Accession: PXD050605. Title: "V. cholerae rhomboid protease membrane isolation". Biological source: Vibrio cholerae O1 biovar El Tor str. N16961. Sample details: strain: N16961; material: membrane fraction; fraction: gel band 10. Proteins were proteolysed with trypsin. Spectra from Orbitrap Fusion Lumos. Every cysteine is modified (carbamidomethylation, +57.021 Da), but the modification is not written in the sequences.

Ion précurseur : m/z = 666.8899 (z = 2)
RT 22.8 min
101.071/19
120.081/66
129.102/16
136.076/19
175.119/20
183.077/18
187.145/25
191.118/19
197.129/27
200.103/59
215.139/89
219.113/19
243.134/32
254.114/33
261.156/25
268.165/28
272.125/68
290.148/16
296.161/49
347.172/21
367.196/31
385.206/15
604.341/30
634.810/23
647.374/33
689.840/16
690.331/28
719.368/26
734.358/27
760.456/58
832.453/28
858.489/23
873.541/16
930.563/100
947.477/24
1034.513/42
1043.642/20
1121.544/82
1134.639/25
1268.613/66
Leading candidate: STTIGIISSLVNK 99%
Chemical formula: C58H105N15O20 | Mass error: -0.6 ppm | Intensity explained: 25% | Backbone bonds with an ion: 6 of 12 | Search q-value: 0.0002 | Protein: ABC transporter, ATP-binding protein (VC_0589, Q9KUD3) | Location: 44-56
Fragment assignments:
101.071/19 none
120.081/66 none
129.102/16 y1-H2O
136.076/19 none
175.119/20 none
183.077/18 none
187.145/25 none
191.118/19 none
197.129/27 none
200.103/59 none
215.139/89 none
219.113/19 none
243.134/32 none
254.114/33 none
261.156/25 y2
268.165/28 none
272.125/68 b3-H2O
290.148/16 none
296.161/49 none
347.172/21 none
367.196/31 none
385.206/15 b4-H2O
604.341/30 none
634.810/23 none
647.374/33 y6
689.840/16 none
690.331/28 none
719.368/26 none
734.358/27 none
760.456/58 y7
832.453/28 none
858.489/23 none
873.541/16 y8
930.563/100 y9
947.477/24 none
1034.513/42 none
1043.642/20 y10
1121.544/82 none
1134.639/25 none
1268.613/66 none
Probably co-isolated: ELAAFAQFSSDLDEATKR/3 at m/z 667.00, with y1 175.12, b2 243.13, y5 604.34, y6 719.37, y7 832.45, y8 947.48, y9 1034.51, y10 1121.54, y11 1268.61